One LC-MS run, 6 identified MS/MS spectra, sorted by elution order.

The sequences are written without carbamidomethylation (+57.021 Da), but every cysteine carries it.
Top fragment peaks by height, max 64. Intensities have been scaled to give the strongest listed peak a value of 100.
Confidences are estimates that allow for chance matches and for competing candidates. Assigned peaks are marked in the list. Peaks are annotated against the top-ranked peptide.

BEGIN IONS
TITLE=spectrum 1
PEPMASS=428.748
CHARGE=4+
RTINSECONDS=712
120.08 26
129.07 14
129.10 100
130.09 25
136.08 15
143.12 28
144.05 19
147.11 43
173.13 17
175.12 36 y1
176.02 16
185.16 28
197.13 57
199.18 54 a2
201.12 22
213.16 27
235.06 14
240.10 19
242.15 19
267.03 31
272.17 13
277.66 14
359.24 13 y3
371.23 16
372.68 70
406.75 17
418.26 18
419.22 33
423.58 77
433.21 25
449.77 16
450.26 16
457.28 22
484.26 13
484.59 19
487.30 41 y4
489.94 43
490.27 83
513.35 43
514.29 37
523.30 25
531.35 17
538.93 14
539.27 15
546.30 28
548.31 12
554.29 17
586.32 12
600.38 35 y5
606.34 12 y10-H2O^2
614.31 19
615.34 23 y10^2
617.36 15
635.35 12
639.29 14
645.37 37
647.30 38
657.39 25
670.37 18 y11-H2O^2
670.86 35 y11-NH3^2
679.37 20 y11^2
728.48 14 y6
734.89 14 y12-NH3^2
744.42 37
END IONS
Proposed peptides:
* LLQQEEDKKIQLAR, 0.99
Chemical formula: C74H130N22O24

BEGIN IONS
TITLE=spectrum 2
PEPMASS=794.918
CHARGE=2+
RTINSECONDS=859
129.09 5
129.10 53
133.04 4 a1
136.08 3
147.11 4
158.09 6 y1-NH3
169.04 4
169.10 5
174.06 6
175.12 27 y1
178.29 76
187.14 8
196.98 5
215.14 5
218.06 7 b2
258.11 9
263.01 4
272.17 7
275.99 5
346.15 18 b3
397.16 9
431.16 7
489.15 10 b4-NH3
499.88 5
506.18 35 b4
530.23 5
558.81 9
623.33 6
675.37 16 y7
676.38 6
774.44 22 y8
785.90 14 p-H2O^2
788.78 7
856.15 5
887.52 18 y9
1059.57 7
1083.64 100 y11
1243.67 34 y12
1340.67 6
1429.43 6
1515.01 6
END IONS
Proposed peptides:
* CGKCPVLVATSVAAR, 0.99
Chemical formula: C66H117N21O20S2

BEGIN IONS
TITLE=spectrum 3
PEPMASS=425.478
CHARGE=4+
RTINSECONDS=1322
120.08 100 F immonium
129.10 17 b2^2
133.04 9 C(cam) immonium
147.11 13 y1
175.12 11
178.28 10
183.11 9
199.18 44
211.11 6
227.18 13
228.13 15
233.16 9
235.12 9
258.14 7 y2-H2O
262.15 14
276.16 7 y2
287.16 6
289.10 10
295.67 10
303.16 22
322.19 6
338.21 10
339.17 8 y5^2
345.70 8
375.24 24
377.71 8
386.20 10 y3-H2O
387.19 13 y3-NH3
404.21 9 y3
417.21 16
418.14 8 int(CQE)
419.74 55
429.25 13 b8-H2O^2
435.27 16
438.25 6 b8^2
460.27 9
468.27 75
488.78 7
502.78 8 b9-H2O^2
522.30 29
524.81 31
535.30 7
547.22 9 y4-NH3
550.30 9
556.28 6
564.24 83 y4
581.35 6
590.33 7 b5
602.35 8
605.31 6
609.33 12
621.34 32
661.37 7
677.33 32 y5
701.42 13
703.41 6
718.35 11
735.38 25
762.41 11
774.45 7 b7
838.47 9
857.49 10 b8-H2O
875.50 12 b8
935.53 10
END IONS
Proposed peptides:
* KKADFIATFLCQEK, 0.99
Chemical formula: C77H123N19O22S

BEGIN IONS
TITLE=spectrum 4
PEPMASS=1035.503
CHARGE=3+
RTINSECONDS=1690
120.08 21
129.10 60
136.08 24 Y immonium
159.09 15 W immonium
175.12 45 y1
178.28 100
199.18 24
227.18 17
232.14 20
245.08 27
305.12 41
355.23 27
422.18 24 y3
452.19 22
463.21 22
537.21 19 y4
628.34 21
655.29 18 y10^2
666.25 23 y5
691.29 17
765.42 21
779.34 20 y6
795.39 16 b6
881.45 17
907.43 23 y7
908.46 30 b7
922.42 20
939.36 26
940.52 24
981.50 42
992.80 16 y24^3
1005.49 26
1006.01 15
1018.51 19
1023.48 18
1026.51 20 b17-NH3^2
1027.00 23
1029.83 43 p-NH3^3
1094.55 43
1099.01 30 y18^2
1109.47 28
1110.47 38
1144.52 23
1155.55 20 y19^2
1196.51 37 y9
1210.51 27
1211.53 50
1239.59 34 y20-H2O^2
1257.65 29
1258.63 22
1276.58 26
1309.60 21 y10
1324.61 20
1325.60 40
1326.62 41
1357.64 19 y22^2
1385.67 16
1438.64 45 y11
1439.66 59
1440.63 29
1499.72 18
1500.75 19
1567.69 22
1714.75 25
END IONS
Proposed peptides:
* KYVMSWIKPGMTMIEICEKLEDCSR, 0.90
Chemical formula: C134H218N34O40S5

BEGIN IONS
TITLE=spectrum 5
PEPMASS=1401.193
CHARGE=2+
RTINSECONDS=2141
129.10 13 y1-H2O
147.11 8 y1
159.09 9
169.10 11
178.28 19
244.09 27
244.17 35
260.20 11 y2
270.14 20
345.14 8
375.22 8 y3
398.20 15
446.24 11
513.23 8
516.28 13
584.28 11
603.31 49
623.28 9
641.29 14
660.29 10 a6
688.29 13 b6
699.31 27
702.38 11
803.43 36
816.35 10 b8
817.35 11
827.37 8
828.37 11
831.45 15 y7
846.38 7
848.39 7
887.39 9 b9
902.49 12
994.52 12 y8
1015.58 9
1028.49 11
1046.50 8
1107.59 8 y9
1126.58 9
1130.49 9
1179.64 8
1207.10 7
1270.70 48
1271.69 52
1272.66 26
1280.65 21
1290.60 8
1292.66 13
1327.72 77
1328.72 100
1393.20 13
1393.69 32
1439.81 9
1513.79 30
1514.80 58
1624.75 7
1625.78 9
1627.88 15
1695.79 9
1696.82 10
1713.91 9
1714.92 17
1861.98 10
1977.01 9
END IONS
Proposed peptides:
* GYGLCHGAAGNAYAFLALYNLTQDLK, 0.90
Chemical formula: C127H189N33O37S

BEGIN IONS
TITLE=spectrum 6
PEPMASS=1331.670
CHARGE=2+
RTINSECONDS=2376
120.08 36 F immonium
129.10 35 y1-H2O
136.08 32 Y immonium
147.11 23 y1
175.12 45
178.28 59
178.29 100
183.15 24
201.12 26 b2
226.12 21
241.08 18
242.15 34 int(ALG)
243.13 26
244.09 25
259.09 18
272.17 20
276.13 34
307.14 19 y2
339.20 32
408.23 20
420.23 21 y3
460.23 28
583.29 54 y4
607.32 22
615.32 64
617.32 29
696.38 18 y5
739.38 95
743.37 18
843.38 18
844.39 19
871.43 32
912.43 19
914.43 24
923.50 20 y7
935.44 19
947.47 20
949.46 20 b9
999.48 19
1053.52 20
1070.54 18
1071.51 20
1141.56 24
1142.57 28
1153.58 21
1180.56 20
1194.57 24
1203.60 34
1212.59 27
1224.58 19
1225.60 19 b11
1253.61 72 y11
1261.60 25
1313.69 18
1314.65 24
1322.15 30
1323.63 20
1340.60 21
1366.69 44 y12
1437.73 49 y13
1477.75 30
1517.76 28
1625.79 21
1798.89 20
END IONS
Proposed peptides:
* SLIFDQSGTYLALGGTDVQIYICK, 0.90
Chemical formula: C120H188N28O38S

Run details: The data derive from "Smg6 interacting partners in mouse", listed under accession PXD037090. Species of origin: Mus musculus. Recorded for this sample: material: chromatoid body from testis; genotype: Smg6 germ-cell conditional knockout (Ngn3-Cre); extract: DDX4 immunoprecipitation (chromatoid body isolation). enzyme=trypsin. Instrument = LTQ Orbitrap Elite; fragmentation = HCD.